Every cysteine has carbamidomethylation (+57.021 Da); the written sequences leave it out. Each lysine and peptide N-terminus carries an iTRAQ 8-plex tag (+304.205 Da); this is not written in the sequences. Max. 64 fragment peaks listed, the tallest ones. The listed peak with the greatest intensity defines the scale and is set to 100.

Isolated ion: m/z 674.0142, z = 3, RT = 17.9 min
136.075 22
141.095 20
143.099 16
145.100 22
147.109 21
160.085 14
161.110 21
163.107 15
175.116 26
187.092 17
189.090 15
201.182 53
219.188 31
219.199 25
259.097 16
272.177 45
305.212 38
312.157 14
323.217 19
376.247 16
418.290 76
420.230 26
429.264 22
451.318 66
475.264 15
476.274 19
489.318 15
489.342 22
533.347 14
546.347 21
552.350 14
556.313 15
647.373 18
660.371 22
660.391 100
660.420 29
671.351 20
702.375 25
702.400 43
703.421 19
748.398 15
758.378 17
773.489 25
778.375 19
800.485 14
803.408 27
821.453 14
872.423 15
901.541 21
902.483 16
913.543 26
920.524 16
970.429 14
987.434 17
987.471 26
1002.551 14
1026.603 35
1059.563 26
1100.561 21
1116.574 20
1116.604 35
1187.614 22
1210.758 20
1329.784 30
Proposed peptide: DLNSSVLDNSDNAVPR - probable, 90%
PTMs: only the fixed ones | Molecular formula: C76[13C]7H138N25[15N]O32 | Monoisotopic mass: 2019.0176 Da | Cleavages seen: 8 of 15 | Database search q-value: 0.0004
Matched peaks: 272.177 = y2, 305.212 = intact tag, 803.408 = b5-H2O, 175.116 = y1, 671.351 = y6, 647.373 = b3, 758.378 = y7, 987.434 = y9, 902.483 = b6-H2O, 556.313 = y5, 872.423 = y8, 970.429 = y9-NH3

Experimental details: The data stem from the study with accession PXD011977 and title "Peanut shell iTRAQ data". Species of origin: Arachis hypogaea. Experimental condition: run type: fraction series; material: shell; extract: high-pH reversed-phase peptide fraction; itraq channels: mixed treatment conditions. Enzymatic digestion was performed using trypsin. Measurements were performed with TripleTOF 5600 as the instrument.